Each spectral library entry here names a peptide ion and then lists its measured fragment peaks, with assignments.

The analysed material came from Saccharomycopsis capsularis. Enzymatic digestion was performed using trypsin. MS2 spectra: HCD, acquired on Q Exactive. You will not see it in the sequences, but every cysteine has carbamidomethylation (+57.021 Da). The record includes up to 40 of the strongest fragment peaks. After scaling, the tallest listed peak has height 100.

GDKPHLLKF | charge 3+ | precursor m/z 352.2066
101.071 3,
103.055 4,
110.071 12 "immonium H",
115.087 8,
120.081 82 "immonium F",
127.050 19,
129.102 100,
130.086 4,
136.076 3,
145.060 5 "a_2+",
147.113 6,
166.062 5,
166.086 16 "y_1+",
173.056 4 "b_2+",
176.119 3,
199.180 3,
207.124 4,
209.092 3,
226.118 9,
235.119 32,
242.186 7,
244.128 3,
251.150 6,
254.137 9,
260.197 3,
268.135 4 "b_5++",
283.140 3 "b_3-H2O+",
294.181 10 "y_2+",
310.678 3,
329.208 3 "y_5++",
348.203 7 "int(PHL)",
377.733 6 "y_6++",
392.229 3,
393.189 3,
407.264 4 "y_3+",
461.285 4 "int(PHLL)",
535.261 7 "b_5+",
589.381 4 "int(PHLLK)",
607.394 5,
648.342 3 "b_6+"
Chance of being right: 99%